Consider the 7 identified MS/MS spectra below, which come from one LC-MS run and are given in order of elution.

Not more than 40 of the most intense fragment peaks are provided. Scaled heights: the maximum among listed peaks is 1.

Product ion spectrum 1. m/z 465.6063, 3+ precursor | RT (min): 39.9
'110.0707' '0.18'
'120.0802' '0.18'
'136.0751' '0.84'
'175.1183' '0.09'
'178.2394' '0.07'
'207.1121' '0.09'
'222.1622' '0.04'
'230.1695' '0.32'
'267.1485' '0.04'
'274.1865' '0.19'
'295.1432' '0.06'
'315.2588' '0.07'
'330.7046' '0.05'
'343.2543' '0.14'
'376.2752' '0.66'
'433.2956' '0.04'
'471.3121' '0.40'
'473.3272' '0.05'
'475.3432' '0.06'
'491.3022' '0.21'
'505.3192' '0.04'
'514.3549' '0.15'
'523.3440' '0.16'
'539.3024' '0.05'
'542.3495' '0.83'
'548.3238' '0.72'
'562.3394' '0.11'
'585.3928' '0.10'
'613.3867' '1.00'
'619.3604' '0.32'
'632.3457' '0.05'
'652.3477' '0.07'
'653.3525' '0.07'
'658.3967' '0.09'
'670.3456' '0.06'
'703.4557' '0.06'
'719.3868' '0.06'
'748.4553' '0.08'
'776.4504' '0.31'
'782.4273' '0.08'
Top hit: (tmt)-LQAAYAGDK(tmt) 99%
Modifications: a TMT 6/10/11-plex tag on the N-terminus and a TMT 6/10/11-plex tag on K9
Cleavages seen: 8 of 8
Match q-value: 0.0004
Protein match: Spectrin beta chain (SPTBN1, A0ABI7VQT8)
Protein's organism: Felis catus
Explained peaks: imm(Y) at 136.08 | cleaved tag at 230.17 | a1 at 315.26 | b1 at 343.25 | y1 at 376.28 | b2 at 471.31 | y2 at 491.30 | a3 at 514.35 | b3 at 542.35 | y3 at 548.32 | a4 at 585.39 | b4 at 613.39 | y4 at 619.36 | a5 at 748.46 | b5 at 776.45 | y5 at 782.43

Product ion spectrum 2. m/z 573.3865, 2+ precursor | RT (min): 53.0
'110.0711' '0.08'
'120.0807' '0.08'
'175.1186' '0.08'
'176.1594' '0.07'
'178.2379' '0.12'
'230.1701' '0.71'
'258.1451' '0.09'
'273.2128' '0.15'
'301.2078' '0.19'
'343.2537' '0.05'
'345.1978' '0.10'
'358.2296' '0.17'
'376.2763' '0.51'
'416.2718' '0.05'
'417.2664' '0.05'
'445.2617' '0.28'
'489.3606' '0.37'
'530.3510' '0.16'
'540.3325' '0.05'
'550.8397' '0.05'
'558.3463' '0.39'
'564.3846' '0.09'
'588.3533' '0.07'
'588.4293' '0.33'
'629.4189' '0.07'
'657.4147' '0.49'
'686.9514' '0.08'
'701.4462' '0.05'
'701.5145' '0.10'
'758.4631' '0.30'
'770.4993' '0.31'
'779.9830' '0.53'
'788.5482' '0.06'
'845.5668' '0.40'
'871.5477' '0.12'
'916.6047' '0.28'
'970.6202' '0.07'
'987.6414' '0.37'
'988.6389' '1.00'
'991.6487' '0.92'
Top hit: (tmt)-AGSIVLK(tmt) 99%
Modifications: a TMT 6/10/11-plex tag on the N-terminus and a TMT 6/10/11-plex tag on K7
Cleavages seen: 6 of 6
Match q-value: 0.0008
Protein match: Actin-related protein 2/3 complex subunit 5 (ARPC5, A0ABI7WD71)
Protein's organism: Felis catus
Explained peaks: cleaved tag at 230.17 | internal GSI at 258.15 | a1 at 273.21 | b1 at 301.21 | b2 at 358.23 | y1 at 376.28 | a3 at 417.27 | b3 at 445.26 | y2 at 489.36 | a4 at 530.35 | b4-H2O at 540.33 | b4 at 558.35 | precursor-H2O^2+ at 564.38 | y3 at 588.43 | a5 at 629.42 | b5 at 657.41 | y4 at 701.51 | b6 at 770.50 | y5 at 788.55 | y6 at 845.57

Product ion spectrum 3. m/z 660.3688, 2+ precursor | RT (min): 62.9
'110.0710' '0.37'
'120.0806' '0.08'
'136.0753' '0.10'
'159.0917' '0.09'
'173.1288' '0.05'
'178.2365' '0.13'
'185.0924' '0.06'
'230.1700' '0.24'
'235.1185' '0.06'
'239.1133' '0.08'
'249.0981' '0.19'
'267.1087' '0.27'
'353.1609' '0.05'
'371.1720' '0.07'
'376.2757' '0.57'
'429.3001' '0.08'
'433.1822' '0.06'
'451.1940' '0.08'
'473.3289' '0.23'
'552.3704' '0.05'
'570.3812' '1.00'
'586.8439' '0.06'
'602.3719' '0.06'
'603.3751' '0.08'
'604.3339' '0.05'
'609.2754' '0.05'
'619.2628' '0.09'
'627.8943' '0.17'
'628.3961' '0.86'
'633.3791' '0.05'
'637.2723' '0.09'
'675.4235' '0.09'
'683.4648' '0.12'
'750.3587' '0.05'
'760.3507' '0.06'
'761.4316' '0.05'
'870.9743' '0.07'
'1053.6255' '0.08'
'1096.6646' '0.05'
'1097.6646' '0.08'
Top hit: (ac)-SHPSWLPPK(tmt) 99%
Modifications: acetylation on the N-terminus and a TMT 6/10/11-plex tag on K9
Cleavages seen: 6 of 8
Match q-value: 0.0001
Protein match: LIM zinc-binding domain-containing protein (LPP, A0ABI8AAJ6)
Protein's organism: Felis catus
Explained peaks: imm(H) at 110.07 | imm(W) at 159.09 | internal PS at 185.09 | cleaved tag at 230.17 | internal HP at 235.12 | a2 at 239.11 | b2-H2O at 249.10 | b2 at 267.11 | internal PSW-H2O at 353.16 | internal PSW at 371.17 | y1 at 376.28 | b4-H2O at 433.18 | b4 at 451.19 | y2 at 473.33 | y3-H2O at 552.37 | y3 at 570.38 | y8-H2O^2+ at 586.84 | a5 at 609.28 | b5-H2O at 619.26 | b5 at 637.27 | y4 at 683.46 | b6 at 750.36 | y7 at 1053.63

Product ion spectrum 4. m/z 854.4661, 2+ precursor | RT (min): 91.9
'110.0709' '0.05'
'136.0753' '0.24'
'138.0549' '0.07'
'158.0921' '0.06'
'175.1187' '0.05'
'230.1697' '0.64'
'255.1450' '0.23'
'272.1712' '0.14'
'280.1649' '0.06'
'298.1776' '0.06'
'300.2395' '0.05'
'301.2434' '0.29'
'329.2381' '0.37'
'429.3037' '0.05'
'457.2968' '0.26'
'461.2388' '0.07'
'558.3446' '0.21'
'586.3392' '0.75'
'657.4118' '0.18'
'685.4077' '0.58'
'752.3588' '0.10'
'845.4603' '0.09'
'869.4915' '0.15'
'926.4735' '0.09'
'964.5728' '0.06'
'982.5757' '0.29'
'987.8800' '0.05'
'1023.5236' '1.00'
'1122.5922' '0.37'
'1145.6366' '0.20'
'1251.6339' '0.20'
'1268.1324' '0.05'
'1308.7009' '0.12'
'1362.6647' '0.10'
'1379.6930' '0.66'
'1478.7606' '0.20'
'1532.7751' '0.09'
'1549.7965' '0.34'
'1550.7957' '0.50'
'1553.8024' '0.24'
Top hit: (tmt)-VQEVPSLYYQPR 99%
Modifications: a TMT 6/10/11-plex tag on the N-terminus
Cleavages seen: 11 of 11
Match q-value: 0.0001
Protein match: Pregnancy zone protein-like (PZP, A0ABI7YCX2)
Protein's organism: Felis catus
Explained peaks: imm(Y) at 136.08 | y1-NH3 at 158.09 | y1 at 175.12 | cleaved tag at 230.17 | y2-NH3 at 255.15 | y2 at 272.17 | internal PSL-H2O at 280.16 | internal PSL at 298.18 | a1 at 301.24 | b1 at 329.24 | a2 at 429.30 | b2 at 457.30 | internal PSLY at 461.24 | a3 at 558.34 | b3 at 586.34 | a4 at 657.41 | b4 at 685.41 | internal PSLYYQ at 752.36 | precursor-H2O^2+ at 845.46 | b6 at 869.49 | y7 at 926.47 | b7-H2O at 964.57 | b7 at 982.58 | y8 at 1023.52 | y9 at 1122.59 | b8 at 1145.64 | y10 at 1251.63 | b9 at 1308.70 | y11-NH3 at 1362.66 | y11 at 1379.69

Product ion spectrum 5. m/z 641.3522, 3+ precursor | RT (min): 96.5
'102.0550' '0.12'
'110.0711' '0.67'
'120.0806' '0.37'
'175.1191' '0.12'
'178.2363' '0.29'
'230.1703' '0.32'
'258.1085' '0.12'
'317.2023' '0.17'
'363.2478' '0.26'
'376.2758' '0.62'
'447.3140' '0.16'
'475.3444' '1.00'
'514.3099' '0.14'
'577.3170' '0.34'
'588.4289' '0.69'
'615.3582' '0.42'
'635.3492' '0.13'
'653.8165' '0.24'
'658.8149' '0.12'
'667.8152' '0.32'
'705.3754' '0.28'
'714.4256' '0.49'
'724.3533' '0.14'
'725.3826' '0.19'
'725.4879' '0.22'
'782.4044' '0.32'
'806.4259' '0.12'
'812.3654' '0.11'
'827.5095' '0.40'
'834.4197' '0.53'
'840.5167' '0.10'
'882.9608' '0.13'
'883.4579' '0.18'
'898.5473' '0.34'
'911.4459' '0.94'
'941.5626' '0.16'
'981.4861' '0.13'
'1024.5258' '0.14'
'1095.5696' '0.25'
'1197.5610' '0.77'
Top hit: (tmt)-SPYQEFTDHLVK(tmt) 99%
Modifications: a TMT 6/10/11-plex tag on the N-terminus and a TMT 6/10/11-plex tag on K12
Cleavages seen: 10 of 11
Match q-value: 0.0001
Protein match: Small ribosomal subunit protein uS5 (RPS2, A0ABI7WAC1)
Protein's organism: Felis catus
Explained peaks: imm(E) at 102.06 | imm(H) at 110.07 | imm(F) at 120.08 | cleaved tag at 230.17 | internal QE at 258.11 | b1 at 317.20 | y4^2+ at 363.25 | y1 at 376.28 | y2 at 475.34 | b3 at 577.32 | y3 at 588.43 | precursor-H2O^3+ at 635.35 | b9-H2O^2+ at 658.81 | b9^2+ at 667.82 | b4 at 705.38 | b10^2+ at 724.35 | y4 at 725.49 | a5 at 806.43 | b5 at 834.42 | y5 at 840.52 | y6 at 941.56 | b6 at 981.49 | b8 at 1197.56

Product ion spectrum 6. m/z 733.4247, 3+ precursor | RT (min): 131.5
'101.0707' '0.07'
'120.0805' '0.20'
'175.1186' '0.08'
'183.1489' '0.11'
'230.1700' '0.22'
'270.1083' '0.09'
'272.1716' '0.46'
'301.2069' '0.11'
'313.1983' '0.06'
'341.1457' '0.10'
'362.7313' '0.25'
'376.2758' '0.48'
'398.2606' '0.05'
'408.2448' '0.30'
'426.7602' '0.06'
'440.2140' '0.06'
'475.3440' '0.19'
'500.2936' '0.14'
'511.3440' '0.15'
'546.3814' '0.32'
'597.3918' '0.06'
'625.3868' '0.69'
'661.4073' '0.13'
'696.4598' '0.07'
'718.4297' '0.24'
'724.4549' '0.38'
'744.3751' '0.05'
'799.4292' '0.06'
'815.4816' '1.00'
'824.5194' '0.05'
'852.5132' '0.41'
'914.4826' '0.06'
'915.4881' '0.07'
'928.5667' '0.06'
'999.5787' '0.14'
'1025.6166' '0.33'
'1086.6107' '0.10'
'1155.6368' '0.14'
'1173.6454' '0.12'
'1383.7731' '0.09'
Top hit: (tmt)-APLNVQFSSPLPGDAVK(tmt) 99%
Modifications: a TMT 6/10/11-plex tag on the N-terminus and a TMT 6/10/11-plex tag on K17
Cleavages seen: 16 of 16
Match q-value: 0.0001
Protein match: Calponin-homology (CH) domain-containing protein (FLNB, A0ABI7YC43)
Protein's organism: Felis catus
Explained peaks: imm(Q) at 101.07 | imm(F) at 120.08 | cleaved tag at 230.17 | internal PGD at 270.11 | b1 at 301.21 | internal PGDA at 341.15 | y1 at 376.28 | b2 at 398.26 | y6^2+ at 408.24 | internal PGDAV at 440.21 | y2 at 475.34 | b3 at 511.34 | y3 at 546.38 | a4 at 597.39 | b4 at 625.39 | y4 at 661.41 | a5 at 696.46 | y5 at 718.43 | b5 at 724.45 | y6 at 815.48 | a6 at 824.52 | b6 at 852.51 | y7 at 928.57 | b7 at 999.58 | y8 at 1025.62 | b8 at 1086.61 | b9-H2O at 1155.64 | b9 at 1173.65 | b11 at 1383.77

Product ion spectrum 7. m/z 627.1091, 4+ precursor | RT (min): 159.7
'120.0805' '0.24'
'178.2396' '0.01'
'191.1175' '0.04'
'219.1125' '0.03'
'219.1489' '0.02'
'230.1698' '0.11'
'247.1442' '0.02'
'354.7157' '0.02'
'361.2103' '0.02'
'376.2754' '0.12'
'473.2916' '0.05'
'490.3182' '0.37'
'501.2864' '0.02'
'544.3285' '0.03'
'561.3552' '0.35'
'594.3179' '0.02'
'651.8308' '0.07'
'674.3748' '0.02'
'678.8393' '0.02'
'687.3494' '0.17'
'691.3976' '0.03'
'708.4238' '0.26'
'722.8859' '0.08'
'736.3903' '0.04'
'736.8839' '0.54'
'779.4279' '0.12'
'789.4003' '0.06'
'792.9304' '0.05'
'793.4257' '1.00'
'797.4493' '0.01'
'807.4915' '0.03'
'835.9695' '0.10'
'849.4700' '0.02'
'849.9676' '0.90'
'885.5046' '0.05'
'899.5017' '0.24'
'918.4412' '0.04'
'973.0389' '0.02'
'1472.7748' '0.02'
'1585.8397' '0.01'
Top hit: (tmt)-MLAEDELRDAVLLVFANK(tmt) 99%
Modifications: a TMT 6/10/11-plex tag on the N-terminus and a TMT 6/10/11-plex tag on K18
Cleavages seen: 14 of 17
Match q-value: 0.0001
Protein match: ADP ribosylation factor 1 (ARF3, A0ABI7ZS83)
Protein's organism: Felis catus
Explained peaks: imm(F) at 120.08 | internal FA-CO at 191.12 | internal FA at 219.11 | internal VF-CO at 219.15 | cleaved tag at 230.17 | internal VF at 247.14 | y4^2+ at 354.72 | b1 at 361.21 | y1 at 376.28 | y2-NH3 at 473.29 | y2 at 490.32 | y3-NH3 at 544.33 | y3 at 561.36 | b8^2+ at 594.32 | b9^2+ at 651.83 | b4 at 674.37 | b10-NH3^2+ at 678.84 | b10^2+ at 687.35 | y4-NH3 at 691.40 | y4 at 708.42 | b11^2+ at 736.88 | b5 at 789.40 | b12^2+ at 793.43 | y5 at 807.49 | b13^2+ at 849.97 | b14^2+ at 899.50 | b6 at 918.44 | b15^2+ at 973.04 | b12 at 1585.84

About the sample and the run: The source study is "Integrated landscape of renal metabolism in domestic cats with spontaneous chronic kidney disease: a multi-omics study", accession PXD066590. The specimen is from Felis catus. The enzyme used for digestion was trypsin. MS instrument: Orbitrap Fusion Lumos.